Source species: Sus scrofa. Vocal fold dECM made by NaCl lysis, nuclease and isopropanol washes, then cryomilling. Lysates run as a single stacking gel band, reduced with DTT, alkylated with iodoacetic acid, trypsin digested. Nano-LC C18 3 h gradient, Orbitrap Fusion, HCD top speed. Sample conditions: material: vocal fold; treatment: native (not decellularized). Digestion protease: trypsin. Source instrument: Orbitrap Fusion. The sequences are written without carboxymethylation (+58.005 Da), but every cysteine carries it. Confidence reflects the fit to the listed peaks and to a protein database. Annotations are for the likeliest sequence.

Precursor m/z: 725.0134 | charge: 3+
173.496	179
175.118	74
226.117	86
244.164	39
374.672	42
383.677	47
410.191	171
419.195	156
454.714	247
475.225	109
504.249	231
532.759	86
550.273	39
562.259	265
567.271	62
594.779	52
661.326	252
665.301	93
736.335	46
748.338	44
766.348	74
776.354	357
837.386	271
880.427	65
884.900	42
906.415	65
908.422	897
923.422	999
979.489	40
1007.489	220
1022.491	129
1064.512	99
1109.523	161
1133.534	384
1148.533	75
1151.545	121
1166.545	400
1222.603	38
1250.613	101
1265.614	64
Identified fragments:
| m/z | ion |
|---|---|
| 175.118 | y1 |
| 475.225 | y4 |
| 562.259 | y5 |
| 661.326 | y6 |
| 776.354 | y7 |
| 923.422 | y8 |
| 1022.491 | y9 |
| 1109.523 | y10 |
| 1166.545 | y11 |
| 1265.614 | y12 |
| 665.301 | b7 |
| 766.348 | b8 |
| 383.677 | b8^2+ |
| 837.386 | b9 |
| 419.195 | b9^2+ |
| 908.422 | b10 |
| 454.714 | b10^2+ |
| 1007.489 | b11 |
| 504.249 | b11^2+ |
| 1064.512 | b12 |
| 532.759 | b12^2+ |
| 1151.545 | b13 |
| 1250.613 | b14 |
| 1148.533 | y11-18 |
| 748.338 | b8-18 |
| 374.672 | b8-18^2+ |
| 410.191 | b9-18^2+ |
| 1133.534 | b13-18 |
| 567.271 | b13-18^2+ |
| 880.427 | a10 |
| 979.489 | a11 |
Peptide matches:
1. RGTGGVDTAAVGSVFDVSNADR with a sodium ion in place of a proton (+21.982 Da) (unlocalised) | 90%